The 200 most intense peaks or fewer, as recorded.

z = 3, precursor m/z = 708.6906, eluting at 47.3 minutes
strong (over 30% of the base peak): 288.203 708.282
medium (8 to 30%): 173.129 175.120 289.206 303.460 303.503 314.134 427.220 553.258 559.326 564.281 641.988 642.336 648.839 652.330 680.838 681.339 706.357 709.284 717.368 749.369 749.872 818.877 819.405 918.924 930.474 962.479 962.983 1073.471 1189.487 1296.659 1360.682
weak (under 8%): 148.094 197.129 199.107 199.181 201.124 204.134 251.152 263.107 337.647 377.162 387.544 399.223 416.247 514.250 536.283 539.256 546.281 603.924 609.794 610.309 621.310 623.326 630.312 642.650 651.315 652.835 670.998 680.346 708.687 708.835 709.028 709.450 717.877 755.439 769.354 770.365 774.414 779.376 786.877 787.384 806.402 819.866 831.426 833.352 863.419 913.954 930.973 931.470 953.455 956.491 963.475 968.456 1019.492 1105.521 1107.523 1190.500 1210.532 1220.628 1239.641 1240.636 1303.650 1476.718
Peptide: LSPTDLHGPSYHLM[+15.9949]GVDLR
Conf.: 0.99
Modified residues: oxidation on M14; Intensity explained: 55%; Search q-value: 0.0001; Protein match: Leucine carboxyl methyltransferase 1 (BG:DS09217.4, M9NF32); Observed mass: 2123.050 Da; Residues the ladder does not order: P9-Y11, H12-L13, G15-D17
Identified fragments:
ion	m/z
a2	173.129
y1	175.120
int. PT	199.107
b2	201.124
int. LH	251.152
y2	288.203
y2 isotope	289.206
int. PTD	314.134
b4	399.223
int. PTDL	427.220
b5	514.250
y5	559.326
int. PTDLH	564.281
y17^3	641.988
y12-64^2	648.839
y11^2	652.330
y11^2 isotope	652.835
y18^3	670.998
y12^2	680.838
y12^2 isotope	681.339
y6	706.357
precursor^3	708.687
y13-64^2	717.368
y13^2	749.369
y13^2 isotope	749.872
y7-64	755.439
y15-64^2	831.426
y15^2	863.419
y16^2	913.954
b17^2	918.924
y17-64^2	930.474
y17-64^2 isotope	930.973
y17-64^2 2nd isotope	931.470
y17-18^2	953.455
y8	956.491
y17^2	962.479
y17^2 isotope	962.983
y11	1303.650
y12	1360.682

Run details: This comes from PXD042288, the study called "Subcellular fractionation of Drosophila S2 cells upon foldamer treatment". The sample was taken from Drosophila melanogaster. Proteolysis was carried out with trypsin. Instrument = Q Exactive HF; fragmentation = HCD.